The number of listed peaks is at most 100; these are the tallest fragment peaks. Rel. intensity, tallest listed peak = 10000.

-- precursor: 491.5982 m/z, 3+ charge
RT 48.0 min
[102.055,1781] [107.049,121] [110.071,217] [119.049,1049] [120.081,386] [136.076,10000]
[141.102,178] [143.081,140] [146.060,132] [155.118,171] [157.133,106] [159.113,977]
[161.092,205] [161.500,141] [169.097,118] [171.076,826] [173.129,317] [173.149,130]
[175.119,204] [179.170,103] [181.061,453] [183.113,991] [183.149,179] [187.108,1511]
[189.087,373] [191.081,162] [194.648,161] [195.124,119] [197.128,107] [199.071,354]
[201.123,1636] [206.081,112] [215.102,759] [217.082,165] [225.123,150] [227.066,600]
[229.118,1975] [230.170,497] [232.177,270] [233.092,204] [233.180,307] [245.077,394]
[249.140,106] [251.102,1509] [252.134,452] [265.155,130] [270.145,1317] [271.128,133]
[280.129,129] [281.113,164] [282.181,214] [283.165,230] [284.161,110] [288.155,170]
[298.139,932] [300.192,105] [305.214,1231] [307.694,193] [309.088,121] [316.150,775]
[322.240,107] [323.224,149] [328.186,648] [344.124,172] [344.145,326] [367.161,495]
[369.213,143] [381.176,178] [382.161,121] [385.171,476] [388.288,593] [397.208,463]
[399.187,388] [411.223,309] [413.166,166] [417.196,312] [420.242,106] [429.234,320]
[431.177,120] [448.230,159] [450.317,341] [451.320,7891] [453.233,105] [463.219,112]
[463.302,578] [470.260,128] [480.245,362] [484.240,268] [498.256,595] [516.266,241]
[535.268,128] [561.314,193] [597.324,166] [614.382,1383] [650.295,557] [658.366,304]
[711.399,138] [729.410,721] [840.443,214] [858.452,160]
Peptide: LDVTSVEDYK(+304.21) (confidence 99%)
PTMs: a TMTpro tag on K10 | Theoretical neutral mass: 1471.7731 Da | Mass error: -0.2 ppm | Matched intensity: 70% | Backbone bonds with an ion: 8 of 9 | Species: Homo sapiens | Precursor neutral mass: 1471.773 Da
Peak identities:
102.055  imm(E)
136.076  imm(Y)
159.113  SV-CO internal
161.092  TS-CO internal
169.097  SV-H2O internal
171.076  TS-H2O internal
187.108  SV internal
189.087  TS internal
201.123  a2
215.102  DV internal
217.082  ED-CO internal
227.066  ED-H2O internal
229.118  b2
245.077  ED internal
270.145  VTS-H2O internal
288.155  VTS internal
298.139  DVT-H2O internal
300.192  a3
305.214  tag ion
307.694  y2²⁺
316.150  DVT internal
328.186  b3
344.145  VED internal
411.223  b4-H2O
417.196  TSVE internal
429.234  b4
431.177  SVED internal
451.320  y1
470.260  y5-H2O²⁺
498.256  b5-H2O
516.266  b5
597.324  b6-H2O
614.382  y2
711.399  y3-H2O
729.410  y3
840.443  y4-H2O
858.452  y4

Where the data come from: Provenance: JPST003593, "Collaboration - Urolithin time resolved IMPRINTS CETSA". The sample material stems from Homo sapiens. The sample: strain: HEK293; material: cells; fraction: 2. The protease here was trypsin. Note that the data were acquired on Q Exactive with HCD fragmentation.